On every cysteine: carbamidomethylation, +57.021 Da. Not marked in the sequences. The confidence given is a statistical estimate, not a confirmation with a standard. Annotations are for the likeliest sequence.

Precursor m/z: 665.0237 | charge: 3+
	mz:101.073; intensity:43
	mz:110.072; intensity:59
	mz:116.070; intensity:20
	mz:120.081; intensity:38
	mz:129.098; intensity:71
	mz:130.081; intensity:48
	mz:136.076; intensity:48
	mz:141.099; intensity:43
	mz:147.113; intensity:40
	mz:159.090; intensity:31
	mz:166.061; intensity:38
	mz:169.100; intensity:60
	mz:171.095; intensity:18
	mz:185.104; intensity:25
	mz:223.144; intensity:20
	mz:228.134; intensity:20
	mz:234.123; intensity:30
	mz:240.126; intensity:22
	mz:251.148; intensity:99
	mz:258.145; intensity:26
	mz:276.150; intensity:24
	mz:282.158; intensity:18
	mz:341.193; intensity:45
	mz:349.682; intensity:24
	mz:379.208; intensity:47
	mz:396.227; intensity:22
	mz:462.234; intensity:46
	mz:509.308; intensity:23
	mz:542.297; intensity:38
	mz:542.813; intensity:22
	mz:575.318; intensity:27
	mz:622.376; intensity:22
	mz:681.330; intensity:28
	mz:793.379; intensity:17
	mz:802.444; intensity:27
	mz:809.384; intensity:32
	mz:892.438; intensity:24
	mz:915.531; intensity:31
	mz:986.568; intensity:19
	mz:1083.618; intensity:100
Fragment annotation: 147.113 y1 +K | 462.234 y3 +WE | 575.318 y4 +L | 802.444 y6 +NL | 915.531 y7 +L | 986.568 y8 +A | 1083.618 y9 +P | 251.148 b2 +IH | 379.208 b3 +Q | 681.330 b6 +STN | 809.384 b7 +Q | 258.145 y2-H2O | 228.134 internal-LN | 509.308 internal-PALNL | 542.297 internal-LLWE | 110.072 immonium H | 159.090 immonium W
Best match: IHQSTNQTPALNLLWEK
Confidence: 99%
Mods: none | Calculated monoisotopic mass: 1992.0429 Da | Precursor mass error: +3.2 ppm | Bonds covered: 11 of 16 | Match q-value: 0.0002 | Protein's organism: Homo sapiens | Stretches of unproven order: I1-H2, S4-N6, N12-L13, W15-E16

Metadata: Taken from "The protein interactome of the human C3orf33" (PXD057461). The sample analysed here came from Homo sapiens. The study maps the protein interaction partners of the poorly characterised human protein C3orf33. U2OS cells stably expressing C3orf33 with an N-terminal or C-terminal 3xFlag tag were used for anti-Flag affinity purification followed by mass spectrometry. Sample details: strain: U2OS; material: cells; genotype: stable expression of 3xFlag-tagged C3orf33; treatment: anti-Flag affinity purification; medium: DMEM high glucose with 10% FBS; extract: anti-Flag bead eluate (3xFlag peptide competition). Peptides were generated by digestion with trypsin. What were the spectra measured on? Q Exactive.